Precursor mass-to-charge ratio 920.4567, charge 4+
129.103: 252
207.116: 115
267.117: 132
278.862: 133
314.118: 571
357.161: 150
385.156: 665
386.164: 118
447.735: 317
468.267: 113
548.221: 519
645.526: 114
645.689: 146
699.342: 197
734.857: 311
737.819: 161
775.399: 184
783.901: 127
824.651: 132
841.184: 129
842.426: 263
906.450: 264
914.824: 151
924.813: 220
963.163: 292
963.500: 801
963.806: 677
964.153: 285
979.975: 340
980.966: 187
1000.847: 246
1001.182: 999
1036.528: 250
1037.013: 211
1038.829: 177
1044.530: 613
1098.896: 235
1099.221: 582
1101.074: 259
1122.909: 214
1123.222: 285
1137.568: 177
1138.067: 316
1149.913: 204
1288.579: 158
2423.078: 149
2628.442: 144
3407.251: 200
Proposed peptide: [-17.0265]-QAMAYMLDEDTVKKLFETIAPQYDGRQGGYTR
Certainty: 0.90
Calculated monoisotopic mass: 3677.7494 Da
Matched intensity: 49%
Bond coverage: 12 of 31
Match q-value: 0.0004
Taxon: Acididesulfobacillus acetoxydans
Observed mass: 3677.798 Da
Residues whose order the peaks leave open: Q1-M3, E9-K14, E17-I19, P21-D24, G25-R32
Fragment annotation: 963.500 is y_25+++ 13C, 385.156 is b_4, 1044.530 is y_27+++, 1099.221 is y_28+++ 13C, 314.118 is b_3, 548.221 is b_5, 979.975 is y_17++, 447.735 is y_8++, 734.857 is y_13++, 963.163 is y_25+++, 906.450 is y_16++, 1036.528 is y_18++, 1000.847 is y_26+++, 1098.896 is y_28+++, 924.813 is y_24+++, 699.342 is y_12++, 357.161 is a_4

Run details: This sample is of Acididesulfobacillus acetoxydans origin. Conditions of this sample: strain: DSM 29876; material: cells; medium: anoxic basal medium with glycerol and yeast extract; time: mid-exponential phase; treatment: sulfate as electron acceptor (20 mM sulfate). The protease here was trypsin. These are HCD spectra acquired on Orbitrap Exploris 480.